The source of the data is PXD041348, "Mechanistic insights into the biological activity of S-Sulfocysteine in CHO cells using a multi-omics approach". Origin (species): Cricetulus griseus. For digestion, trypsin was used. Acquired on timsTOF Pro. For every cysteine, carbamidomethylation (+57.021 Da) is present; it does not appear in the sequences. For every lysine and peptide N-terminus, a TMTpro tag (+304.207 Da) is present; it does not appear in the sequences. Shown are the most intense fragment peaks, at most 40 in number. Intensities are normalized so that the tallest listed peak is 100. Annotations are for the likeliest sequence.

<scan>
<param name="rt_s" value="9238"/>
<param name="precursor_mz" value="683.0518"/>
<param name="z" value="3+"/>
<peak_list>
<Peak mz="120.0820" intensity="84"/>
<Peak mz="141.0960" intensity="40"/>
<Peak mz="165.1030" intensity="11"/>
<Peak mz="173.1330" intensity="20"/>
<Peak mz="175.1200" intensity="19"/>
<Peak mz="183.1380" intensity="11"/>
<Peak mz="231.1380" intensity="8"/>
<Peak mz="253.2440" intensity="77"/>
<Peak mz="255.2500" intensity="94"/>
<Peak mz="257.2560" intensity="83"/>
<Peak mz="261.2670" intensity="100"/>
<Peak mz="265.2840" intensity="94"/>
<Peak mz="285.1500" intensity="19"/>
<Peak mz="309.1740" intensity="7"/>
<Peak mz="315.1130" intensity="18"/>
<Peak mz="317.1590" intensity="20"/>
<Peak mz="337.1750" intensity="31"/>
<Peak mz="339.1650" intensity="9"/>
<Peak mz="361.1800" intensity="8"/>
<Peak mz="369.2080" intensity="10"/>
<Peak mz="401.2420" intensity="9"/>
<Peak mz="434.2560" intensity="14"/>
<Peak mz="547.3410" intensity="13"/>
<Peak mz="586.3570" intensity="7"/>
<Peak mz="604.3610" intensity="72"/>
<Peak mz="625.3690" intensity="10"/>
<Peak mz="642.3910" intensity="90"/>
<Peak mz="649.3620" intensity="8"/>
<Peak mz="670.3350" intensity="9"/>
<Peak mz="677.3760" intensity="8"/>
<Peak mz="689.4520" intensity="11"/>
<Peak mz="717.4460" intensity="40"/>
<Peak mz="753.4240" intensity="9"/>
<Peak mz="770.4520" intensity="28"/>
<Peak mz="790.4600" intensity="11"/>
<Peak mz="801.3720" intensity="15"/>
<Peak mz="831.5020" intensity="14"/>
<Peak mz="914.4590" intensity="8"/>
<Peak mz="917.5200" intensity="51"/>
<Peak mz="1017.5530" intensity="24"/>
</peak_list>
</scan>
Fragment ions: immonium F 120.0820, y(1)+ 175.1200, b(1)+ 434.2560, b(2)+ 547.3410, b(3)-H2O+ 586.3570, b(3)+ 604.3610, y(6)-NH3+ 625.3690, y(6)+ 642.3910, precursor-NH3+++ 677.3760, a(4)+ 689.4520, b(4)+ 717.4460, y(7)-NH3+ 753.4240, y(7)+ 770.4520, y(8)+ 917.5200, b(7)+ 1017.5530
Match: ELGLNADLFQPASLVR
Chance of being right: 99%
PTMs: only the fixed ones
Calculated monoisotopic mass: 2046.1434 Da
Error: -4.8 ppm
Share of listed intensity explained: 39%
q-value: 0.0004
Measured neutral mass: 2046.134 Da